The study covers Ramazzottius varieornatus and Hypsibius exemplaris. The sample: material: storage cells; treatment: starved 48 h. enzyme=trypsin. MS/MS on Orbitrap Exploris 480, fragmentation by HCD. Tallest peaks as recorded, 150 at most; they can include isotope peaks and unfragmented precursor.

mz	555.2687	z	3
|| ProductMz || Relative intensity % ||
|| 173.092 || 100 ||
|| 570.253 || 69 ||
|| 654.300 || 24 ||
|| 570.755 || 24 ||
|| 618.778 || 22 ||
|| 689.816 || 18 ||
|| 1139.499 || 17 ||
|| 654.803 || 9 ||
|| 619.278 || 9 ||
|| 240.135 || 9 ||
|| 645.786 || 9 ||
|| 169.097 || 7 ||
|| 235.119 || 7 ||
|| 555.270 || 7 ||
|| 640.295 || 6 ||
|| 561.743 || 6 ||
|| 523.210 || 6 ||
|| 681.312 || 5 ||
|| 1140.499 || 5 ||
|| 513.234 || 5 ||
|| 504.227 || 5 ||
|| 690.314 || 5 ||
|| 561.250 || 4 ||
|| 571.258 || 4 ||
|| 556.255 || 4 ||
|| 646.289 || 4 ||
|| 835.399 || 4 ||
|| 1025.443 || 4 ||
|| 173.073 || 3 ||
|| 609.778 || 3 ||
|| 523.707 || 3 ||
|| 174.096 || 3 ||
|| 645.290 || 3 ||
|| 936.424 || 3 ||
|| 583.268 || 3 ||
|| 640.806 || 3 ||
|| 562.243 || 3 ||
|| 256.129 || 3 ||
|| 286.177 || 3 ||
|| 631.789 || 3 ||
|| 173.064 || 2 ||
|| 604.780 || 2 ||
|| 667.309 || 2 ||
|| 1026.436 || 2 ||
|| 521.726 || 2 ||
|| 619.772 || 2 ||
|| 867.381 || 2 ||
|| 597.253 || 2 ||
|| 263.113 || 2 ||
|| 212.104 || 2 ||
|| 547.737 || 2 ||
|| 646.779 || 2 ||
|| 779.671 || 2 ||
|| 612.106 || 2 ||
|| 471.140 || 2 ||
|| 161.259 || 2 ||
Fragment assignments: 169.10 = int PA; 173.09 = y2; 174.10 = y2 13C; 212.10 = int NP; 235.12 = b2; 240.14 = int PAA; 286.18 = y3; 504.23 = b9-H2O++; 513.23 = b9++; 555.27 = precursor+++; 561.25 = b10-H2O++; 561.74 = b10-NH3++; 562.24 = b10-NH3++ 13C; 570.25 = b10++; 570.76 = b10++ 13C; 571.26 = b10++ 13C2; 609.78 = b11-H2O++; 618.78 = b11++; 619.28 = b11++ 13C; 645.29 = b12-H2O++; 645.79 = b12-NH3++; 646.29 = b12-NH3++ 13C; 654.30 = b12++; 654.80 = b12++ 13C; 689.82 = b13++; 690.31 = b13++ 13C; 867.38 = b7; 1139.50 = b10; 1140.50 = b10 13C
Best match: PHHTHEQSANPAALPG [confident]
Theoretical neutral mass: 1662.7863 Da
Precursor error: -1.2 ppm
Backbone bonds with an ion: 8 of 15
Protein match: Uncharacterized protein (RvY_12774-1, A0A1D1VKN4)
Species: Ramazzottius varieornatus
Termini: one end was not made by the enzyme
Order not shown by the fragments: P1-H2, H3-Q7, S8-A9, P15-G16